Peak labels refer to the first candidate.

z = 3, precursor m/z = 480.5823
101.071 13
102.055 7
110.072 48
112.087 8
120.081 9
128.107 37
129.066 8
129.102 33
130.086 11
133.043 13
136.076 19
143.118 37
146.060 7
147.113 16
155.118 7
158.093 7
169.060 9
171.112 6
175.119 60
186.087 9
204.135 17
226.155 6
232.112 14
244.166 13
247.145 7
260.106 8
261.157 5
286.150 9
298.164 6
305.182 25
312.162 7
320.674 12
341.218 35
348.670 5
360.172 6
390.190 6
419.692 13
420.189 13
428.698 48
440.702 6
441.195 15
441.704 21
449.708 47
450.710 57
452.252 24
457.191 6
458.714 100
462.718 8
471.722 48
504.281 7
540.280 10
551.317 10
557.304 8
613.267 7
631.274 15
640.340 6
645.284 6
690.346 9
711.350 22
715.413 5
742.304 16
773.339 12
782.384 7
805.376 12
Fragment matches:
120.08 → immonium F
129.10 → y1-H2O+
130.09 → y1-NH3+
133.04 → immonium C(cam)
147.11 → y1+
204.14 → y2+
305.18 → y3+
320.67 → b6-H2O++
452.25 → y4+
540.28 → b5-NH3+
551.32 → y5+
557.30 → b5+
640.34 → b6-H2O+
711.35 → y6+
782.38 → y7+
Likeliest peptide: KLSNNTAC(cam)VFTGK
Est. probability: 99%
Precursor mass error: +0.8 ppm
Matched intensity: 20%
Order not fixed by the main ion series: K1-N5

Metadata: Proteolysis was carried out with trypsin. The instrument in this experiment was Q Exactive HF; ions were fragmented by HCD.